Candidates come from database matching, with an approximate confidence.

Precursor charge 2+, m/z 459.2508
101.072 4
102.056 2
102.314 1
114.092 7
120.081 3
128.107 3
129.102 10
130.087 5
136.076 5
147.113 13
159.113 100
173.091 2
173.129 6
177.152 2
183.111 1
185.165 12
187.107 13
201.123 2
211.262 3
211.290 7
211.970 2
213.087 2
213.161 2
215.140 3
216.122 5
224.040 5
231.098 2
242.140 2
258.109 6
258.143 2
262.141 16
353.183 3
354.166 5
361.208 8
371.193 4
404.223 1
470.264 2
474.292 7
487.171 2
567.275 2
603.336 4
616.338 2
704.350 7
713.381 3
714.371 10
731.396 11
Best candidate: SVQELVDK
Assignment confidence: confident, 99%
Elemental formula: C39H68N10O15
Matched intensity: 74%
Backbone bonds with an ion: 6 of 7
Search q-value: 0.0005
From protein: Heme-based aerotactic transducer HemAT (hemAT, O07621)
Location: 219-226
Protein's organism: Bacillus subtilis
Precursor neutral mass: 916.487 Da
Peak identities:
101.072 → immonium Q
102.056 → immonium E
129.102 → y1-H2O
130.087 → y1-NH3
147.113 → y1
159.113 → a2
185.165 → LV-CO internal
187.107 → b2
213.161 → LV internal
258.109 → QE internal
262.141 → y2
353.183 → QEL-H2O internal
361.208 → y3
371.193 → QEL internal
470.264 → VQEL internal
474.292 → y4
603.336 → y5
713.381 → y6-H2O
714.371 → y6-NH3
731.396 → y6

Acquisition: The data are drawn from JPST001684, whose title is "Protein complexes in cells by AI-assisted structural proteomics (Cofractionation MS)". The sample analysed here came from Bacillus subtilis subsp. subtilis str. 168. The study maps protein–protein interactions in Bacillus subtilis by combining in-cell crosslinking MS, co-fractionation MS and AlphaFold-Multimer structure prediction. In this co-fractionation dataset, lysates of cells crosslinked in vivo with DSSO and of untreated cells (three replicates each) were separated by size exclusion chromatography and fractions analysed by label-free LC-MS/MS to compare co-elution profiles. Sample conditions: strain: 168. Digested with trypsin. Measurements were performed with Q Exactive as the instrument.